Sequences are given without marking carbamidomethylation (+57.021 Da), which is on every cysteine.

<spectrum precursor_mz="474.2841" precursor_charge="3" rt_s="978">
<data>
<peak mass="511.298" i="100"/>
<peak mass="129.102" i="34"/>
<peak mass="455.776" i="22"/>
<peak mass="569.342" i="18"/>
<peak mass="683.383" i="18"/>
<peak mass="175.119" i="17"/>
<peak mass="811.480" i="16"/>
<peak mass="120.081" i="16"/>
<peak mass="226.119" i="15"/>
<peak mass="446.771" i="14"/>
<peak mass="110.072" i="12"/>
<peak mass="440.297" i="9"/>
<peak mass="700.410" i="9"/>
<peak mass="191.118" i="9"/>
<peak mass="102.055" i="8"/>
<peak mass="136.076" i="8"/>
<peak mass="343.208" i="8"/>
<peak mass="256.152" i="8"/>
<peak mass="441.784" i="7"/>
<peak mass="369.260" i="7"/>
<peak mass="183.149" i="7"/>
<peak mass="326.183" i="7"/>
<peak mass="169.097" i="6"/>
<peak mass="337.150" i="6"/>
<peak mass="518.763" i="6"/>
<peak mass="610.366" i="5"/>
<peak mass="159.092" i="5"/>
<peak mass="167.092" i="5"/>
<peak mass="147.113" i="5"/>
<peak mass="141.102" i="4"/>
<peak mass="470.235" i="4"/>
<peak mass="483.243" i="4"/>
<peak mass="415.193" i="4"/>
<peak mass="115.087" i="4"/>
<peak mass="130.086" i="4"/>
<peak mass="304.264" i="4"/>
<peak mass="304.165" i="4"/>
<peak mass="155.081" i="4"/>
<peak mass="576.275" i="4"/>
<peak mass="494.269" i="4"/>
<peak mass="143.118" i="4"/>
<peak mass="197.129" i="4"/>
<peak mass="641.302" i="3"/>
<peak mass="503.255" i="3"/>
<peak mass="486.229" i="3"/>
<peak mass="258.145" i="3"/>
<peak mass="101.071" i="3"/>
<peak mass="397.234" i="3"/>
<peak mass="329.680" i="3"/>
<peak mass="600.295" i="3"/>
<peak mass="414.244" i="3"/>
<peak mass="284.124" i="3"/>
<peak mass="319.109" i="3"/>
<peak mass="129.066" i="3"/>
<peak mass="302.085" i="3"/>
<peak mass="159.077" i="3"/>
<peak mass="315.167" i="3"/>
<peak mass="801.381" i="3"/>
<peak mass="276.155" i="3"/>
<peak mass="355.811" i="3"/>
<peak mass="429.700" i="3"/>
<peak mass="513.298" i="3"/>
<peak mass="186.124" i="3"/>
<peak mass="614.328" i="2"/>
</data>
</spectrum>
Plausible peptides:
  RIVAENKVPAPAR	near certain
Mods: none
Elemental formula: C62H109N21O17
Monoisotopic mass: 1419.8310 Da
Precursor mass error: -0.4 ppm
Matched intensity: 54%
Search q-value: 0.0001
Species: Toxoplasma gondii
Residues the ladder does not order: R1-V3, P11-A12
Annotated peaks:
  102.055 imm. E
  141.102 internal-PA-CO
  169.097 internal-PA
  175.119 y1
  197.129 internal-VP
  256.152 y5++
  326.183 y3-NH3
  343.208 y3
  369.260 b3
  397.234 b7-H2O++
  414.244 y4
  440.297 b4
  446.771 b8-H2O++
  455.776 b8++
  494.269 y5-NH3
  511.298 y5
  569.342 b5
  610.366 y6
  683.383 b6
  811.480 b7

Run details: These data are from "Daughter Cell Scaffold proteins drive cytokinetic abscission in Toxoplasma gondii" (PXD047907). Species of origin: Toxoplasma gondii GT1. Conditions of this sample: material: tachyzoites. enzyme=trypsin. Run on Q Exactive.